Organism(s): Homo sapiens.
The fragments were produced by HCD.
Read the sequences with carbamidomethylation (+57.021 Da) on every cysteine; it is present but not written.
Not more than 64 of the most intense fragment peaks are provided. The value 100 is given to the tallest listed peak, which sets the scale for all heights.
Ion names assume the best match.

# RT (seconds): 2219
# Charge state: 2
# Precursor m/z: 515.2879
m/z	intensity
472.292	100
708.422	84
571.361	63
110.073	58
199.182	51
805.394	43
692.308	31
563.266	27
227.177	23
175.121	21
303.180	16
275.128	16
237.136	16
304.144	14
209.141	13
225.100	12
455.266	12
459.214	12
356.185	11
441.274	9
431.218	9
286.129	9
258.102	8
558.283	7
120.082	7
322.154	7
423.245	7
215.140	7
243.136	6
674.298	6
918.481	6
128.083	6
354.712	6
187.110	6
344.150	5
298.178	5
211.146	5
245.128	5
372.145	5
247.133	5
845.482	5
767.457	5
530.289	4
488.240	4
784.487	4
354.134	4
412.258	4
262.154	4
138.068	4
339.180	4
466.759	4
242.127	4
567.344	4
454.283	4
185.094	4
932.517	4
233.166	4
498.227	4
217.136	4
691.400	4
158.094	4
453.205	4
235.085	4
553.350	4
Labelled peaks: y1 (175.121), y2 (262.154), y4 (472.292), y5 (571.361), y6 (708.422), y6²⁺ (354.712), y7 (845.482), y7²⁺ (423.245), y8 (932.517), y8²⁺ (466.759), b2 (185.094), b3 (322.154), b4 (459.214), b5 (558.283), y1-NH3 (158.094), y2-NH3 (245.128), y4-H2O (454.283), y4-NH3 (455.266), y5-H2O (553.350), y6-NH3 (691.400), b3-H2O (304.144), a4 (431.218), a5 (530.289), internal-HV-CO (209.141), internal-PL (211.146), internal-SH (225.100), internal-HV (237.136), internal-HH-CO (247.133), internal-HH (275.128), internal-PLS (298.178), immonium H (110.073)
Candidate peptides:
1) PSHHVPLSR - high
Molecular formula: C45H72N16O12 | Monoisotopic mass: 1028.5516 Da | Cleavages seen: 7 of 8 | Source protein: Protein MEMO1 (MEMO1, Q9Y316) | Protein's organism: Homo sapiens | Stretches of unproven order: P6-L7